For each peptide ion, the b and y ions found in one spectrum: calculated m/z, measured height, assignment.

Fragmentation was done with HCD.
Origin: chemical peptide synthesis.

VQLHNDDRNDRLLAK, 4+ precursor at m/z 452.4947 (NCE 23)
MZ 147.113 INT 20 [y1]
MZ 228.134 INT 170 [b2]
MZ 300.713 INT 20 [y5^2]
MZ 329.202 INT 20 [y8^3]
MZ 341.218 INT 20 [b3]
MZ 367.544 INT 470 [y9^3]
MZ 443.901 INT 40 [y11^3]
MZ 478.277 INT 20 [b4]
MZ 489.587 INT 280 [y12^3]
MZ 527.281 INT 1000 [y13^3]
MZ 530.610 INT 10 [b13^3]
MZ 550.812 INT 40 [y9^2]
MZ 554.289 INT 70 [b14^3]
MZ 569.968 INT 200 [y14^3]
MZ 665.347 INT 40 [y11^2]
MZ 707.347 INT 80 [b6]
MZ 733.877 INT 10 [y12^2]

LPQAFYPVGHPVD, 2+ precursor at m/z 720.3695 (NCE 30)
MZ 134.045 INT 10 [y1]
MZ 211.144 INT 50 [b2]
MZ 330.166 INT 240 [y3]
MZ 339.203 INT 50 [b3]
MZ 410.240 INT 70 [b4]
MZ 467.225 INT 20 [y4]
MZ 524.246 INT 60 [y5]
MZ 555.790 INT 50 [b10^2]
MZ 557.308 INT 50 [b5]
MZ 623.315 INT 20 [y6]
MZ 653.851 INT 30 [b12^2]
MZ 663.828 INT 300 [y12^2]
MZ 720.372 INT 1000 [b6]
MZ 883.431 INT 160 [y8]
MZ 973.514 INT 20 [b9]
MZ 1030.499 INT 120 [y9]
MZ 1101.536 INT 120 [y10]
MZ 1110.573 INT 60 [b10]
MZ 1229.595 INT 50 [y11]
MZ 1326.648 INT 20 [y12]

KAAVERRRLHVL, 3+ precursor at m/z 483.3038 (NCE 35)
MZ 132.102 INT 80 [y1]
MZ 200.139 INT 30 [b2]
MZ 231.170 INT 20 [y2]
MZ 368.229 INT 30 [y3]
MZ 397.261 INT 20 [y6^2]
MZ 475.312 INT 330 [y7^2]
MZ 484.299 INT 30 [b8^2]
MZ 499.287 INT 50 [b5]
MZ 589.367 INT 40 [y9^2]
MZ 609.371 INT 60 [b10^2]
MZ 624.886 INT 390 [y10^2]
MZ 660.405 INT 1000 [y11^2]

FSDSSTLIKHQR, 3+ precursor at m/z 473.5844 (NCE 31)
MZ 175.119 INT 90 [y1]
MZ 220.622 INT 10 [y3^2]
MZ 235.108 INT 120 [b2]
MZ 284.669 INT 10 [y4^2]
MZ 303.178 INT 100 [y2]
MZ 341.211 INT 20 [y5^2]
MZ 350.135 INT 10 [b3]
MZ 397.753 INT 50 [y6^2]
MZ 440.236 INT 340 [y3]
MZ 448.277 INT 90 [y7^2]
MZ 491.793 INT 140 [y8^2]
MZ 535.309 INT 390 [y9^2]
MZ 568.331 INT 390 [y4]
MZ 592.823 INT 610 [y10^2]
MZ 636.339 INT 1000 [y11^2]
MZ 681.415 INT 270 [y5]
MZ 794.500 INT 140 [y6]
MZ 895.547 INT 70 [y7]
MZ 982.579 INT 40 [y8]
MZ 1069.611 INT 20 [y9]

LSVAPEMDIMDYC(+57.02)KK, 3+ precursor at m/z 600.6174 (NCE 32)
MZ 147.113 INT 40 [y1]
MZ 201.123 INT 200 [b2]
MZ 275.208 INT 40 [y2]
MZ 300.192 INT 50 [b3]
MZ 371.229 INT 30 [b4]
MZ 422.688 INT 10 [y6^2]
MZ 435.238 INT 50 [y3]
MZ 479.230 INT 20 [y7^2]
MZ 598.302 INT 120 [y4]
MZ 602.264 INT 60 [y9^2]
MZ 666.785 INT 60 [y10^2]
MZ 713.329 INT 110 [y5]
MZ 715.312 INT 1000 [y11^2]
MZ 750.830 INT 330 [y12^2]
MZ 800.364 INT 40 [y13^2]
MZ 843.880 INT 50 [y14^2]
MZ 844.369 INT 210 [y6]
MZ 957.453 INT 90 [y7]
MZ 1072.480 INT 120 [y8]
MZ 1203.521 INT 140 [y9]
MZ 1332.563 INT 70 [y10]
MZ 1429.616 INT 70 [y11]
MZ 1500.653 INT 10 [y12]

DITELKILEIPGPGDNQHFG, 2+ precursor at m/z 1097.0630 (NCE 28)
MZ 229.118 INT 20 [b2]
MZ 330.166 INT 20 [b3]
MZ 360.167 INT 70 [y3]
MZ 459.209 INT 170 [b4]
MZ 572.293 INT 160 [b5]
MZ 602.268 INT 80 [y5]
MZ 700.388 INT 40 [b6]
MZ 747.373 INT 50 [y14^2]
MZ 811.420 INT 40 [y15^2]
MZ 813.472 INT 220 [b7]
MZ 867.962 INT 40 [y16^2]
MZ 871.369 INT 80 [y8]
MZ 926.556 INT 140 [b8]
MZ 928.391 INT 60 [y9]
MZ 932.484 INT 10 [y17^2]
MZ 983.007 INT 20 [y18^2]
MZ 986.013 INT 60 [b18^2]
MZ 1025.443 INT 1000 [y10]
MZ 1039.549 INT 30 [y19^2]
MZ 1055.598 INT 190 [b9]
MZ 1059.547 INT 70 [b19^2]
MZ 1138.528 INT 170 [y11]
MZ 1168.682 INT 300 [b10]
MZ 1265.735 INT 20 [b11]
MZ 1267.570 INT 70 [y12]
MZ 1380.654 INT 60 [y13]
MZ 1493.738 INT 30 [y14]

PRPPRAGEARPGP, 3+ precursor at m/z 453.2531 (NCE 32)
MZ 116.071 INT 368 [y1]
MZ 254.161 INT 263 [b2]
MZ 270.145 INT 105 [y3]
MZ 302.688 INT 105 [b5^2]
MZ 431.238 INT 53 [b8^2]
MZ 497.283 INT 105 [y5]
MZ 504.273 INT 53 [y10^2]
MZ 544.807 INT 53 [b10^2]
MZ 552.799 INT 1000 [y11^2]
MZ 754.384 INT 53 [y8]

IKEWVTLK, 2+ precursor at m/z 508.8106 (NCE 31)
MZ 147.113 INT 150 [y1]
MZ 242.186 INT 150 [b2]
MZ 260.197 INT 90 [y2]
MZ 361.245 INT 240 [y3]
MZ 371.229 INT 90 [b3]
MZ 452.269 INT 510 [y7^2]
MZ 460.313 INT 110 [y4]
MZ 557.308 INT 20 [b4]
MZ 646.392 INT 270 [y5]
MZ 656.377 INT 20 [b5]
MZ 757.424 INT 170 [b6]
MZ 775.435 INT 1000 [y6]
MZ 903.530 INT 280 [y7]

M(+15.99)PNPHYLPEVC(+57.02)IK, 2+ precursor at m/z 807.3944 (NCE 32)
MZ 147.113 INT 300 [y1]
MZ 245.095 INT 380 [b2]
MZ 260.197 INT 280 [y2]
MZ 359.138 INT 270 [b3]
MZ 420.228 INT 450 [y3]
MZ 456.191 INT 60 [b4]
MZ 519.296 INT 350 [y4]
MZ 548.250 INT 160 [b9^2]
MZ 579.802 INT 240 [y9^2]
MZ 593.250 INT 50 [b5]
MZ 597.784 INT 40 [b10^2]
MZ 628.329 INT 410 [y10^2]
MZ 733.877 INT 170 [y12^2]
MZ 745.391 INT 1000 [y6]
MZ 756.313 INT 220 [b6]
MZ 858.475 INT 400 [y7]
MZ 869.397 INT 420 [b7]
MZ 1021.539 INT 390 [y8]
MZ 1095.493 INT 150 [b9]
MZ 1158.598 INT 70 [y9]
MZ 1194.561 INT 190 [b10]
MZ 1255.650 INT 570 [y10]
MZ 1354.592 INT 50 [b11]

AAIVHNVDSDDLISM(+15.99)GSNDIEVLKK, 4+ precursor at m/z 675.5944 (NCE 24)
MZ 143.081 INT 110 [b2]
MZ 147.113 INT 24 [y1]
MZ 256.166 INT 37 [b3]
MZ 275.208 INT 24 [y2]
MZ 355.234 INT 24 [b4]
MZ 388.292 INT 12 [y3]
MZ 410.719 INT 49 [b8^2]
MZ 446.231 INT 49 [y12^3]
MZ 454.235 INT 24 [b9^2]
MZ 483.925 INT 61 [y13^3]
MZ 487.360 INT 24 [y4]
MZ 492.293 INT 12 [b5]
MZ 511.749 INT 24 [b10^2]
MZ 551.809 INT 49 [y10^2]
MZ 569.262 INT 219 [b11^2]
MZ 606.336 INT 24 [b6]
MZ 616.403 INT 24 [y5]
MZ 625.326 INT 219 [y11^2]
MZ 625.804 INT 159 [b12^2]
MZ 668.842 INT 1000 [y12^2]
MZ 682.346 INT 24 [b13^2]
MZ 705.404 INT 61 [b7]
MZ 725.385 INT 585 [y13^2]
MZ 729.487 INT 12 [y6]
MZ 781.927 INT 98 [y14^2]
MZ 782.381 INT 49 [y21^3]
MZ 815.404 INT 85 [y22^3]
MZ 820.431 INT 49 [b8]
MZ 839.440 INT 110 [y15^2]
MZ 853.099 INT 305 [y23^3]
MZ 876.778 INT 61 [y24^3]
MZ 896.953 INT 61 [y16^2]
MZ 907.463 INT 24 [b9]
MZ 940.469 INT 61 [y17^2]
MZ 997.983 INT 73 [y18^2]
MZ 1022.490 INT 24 [b10]
MZ 1102.610 INT 49 [y10]
MZ 1104.539 INT 12 [y20^2]
MZ 1137.517 INT 195 [b11]
MZ 1250.601 INT 134 [b12]
MZ 1336.678 INT 24 [y12]